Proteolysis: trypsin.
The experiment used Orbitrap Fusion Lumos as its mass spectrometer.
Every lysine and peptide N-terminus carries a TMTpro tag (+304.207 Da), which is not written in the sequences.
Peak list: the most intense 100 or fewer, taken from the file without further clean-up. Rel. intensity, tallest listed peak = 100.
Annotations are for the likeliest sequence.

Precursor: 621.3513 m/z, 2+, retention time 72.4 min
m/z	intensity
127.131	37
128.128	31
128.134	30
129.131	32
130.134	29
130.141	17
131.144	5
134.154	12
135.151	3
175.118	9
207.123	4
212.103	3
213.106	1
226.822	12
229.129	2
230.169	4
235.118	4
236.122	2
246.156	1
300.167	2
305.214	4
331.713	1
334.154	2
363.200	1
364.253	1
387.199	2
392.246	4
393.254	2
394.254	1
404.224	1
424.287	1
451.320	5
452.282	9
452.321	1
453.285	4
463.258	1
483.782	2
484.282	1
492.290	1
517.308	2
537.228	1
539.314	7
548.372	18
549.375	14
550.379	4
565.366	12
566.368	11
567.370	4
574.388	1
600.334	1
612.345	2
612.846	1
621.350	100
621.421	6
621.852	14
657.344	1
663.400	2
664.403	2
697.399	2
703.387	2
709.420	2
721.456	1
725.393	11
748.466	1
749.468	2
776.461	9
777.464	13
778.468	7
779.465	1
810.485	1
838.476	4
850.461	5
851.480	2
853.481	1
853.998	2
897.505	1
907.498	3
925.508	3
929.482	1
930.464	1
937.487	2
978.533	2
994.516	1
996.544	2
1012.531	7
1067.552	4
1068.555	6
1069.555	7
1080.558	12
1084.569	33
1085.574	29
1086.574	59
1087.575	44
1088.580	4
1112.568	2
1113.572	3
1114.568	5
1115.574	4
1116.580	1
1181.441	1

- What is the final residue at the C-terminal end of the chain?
  It is arginine (R).

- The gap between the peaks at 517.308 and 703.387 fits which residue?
  The gap is 186.079, which matches tryptophan (W), residue mass 186.079.

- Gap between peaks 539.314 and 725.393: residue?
  Spacing 186.079 -> tryptophan (W), residue mass 186.079.

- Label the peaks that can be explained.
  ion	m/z
y1 +R	175.118
y2 +A	246.156
y4 +SA	404.224
y5 +L	517.308
y6 +W	703.387
y7 +F	850.461
b1 +S	392.246
b2 +F	539.314
b3 +W	725.393
b4 +L	838.476
b5 +S	925.508
b6 +A	996.544
y2-NH3	229.129
y3-NH3	300.167
y4-NH3	387.199
b5-H2O	907.498
b6-H2O	978.533
a1	364.253
a3	697.399
a4	810.485
p-H2O^2+	612.345
p^2+	621.350
tag ion	305.214
tag reporter	127.131
tag reporter	128.128
tag reporter	128.134
tag reporter	129.131
tag reporter	130.134
tag reporter	130.141
tag reporter	131.144
tag reporter	134.154
tag reporter	135.151
p-H2O^2+ isotope	612.846
p^2+ isotope	621.852

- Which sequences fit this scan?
  SFWLSAAR
How sure: 99%
Also possible: none close

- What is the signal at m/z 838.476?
  m/z 838.476 is identified as b4, representing the first 4 residues (SFWL), charge 1+.

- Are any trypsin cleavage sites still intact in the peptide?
  No, none.

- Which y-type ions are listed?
  y1, y2, y4, y5, y6 and y7.

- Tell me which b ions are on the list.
  b1, b2, b3, b4, b5 and b6.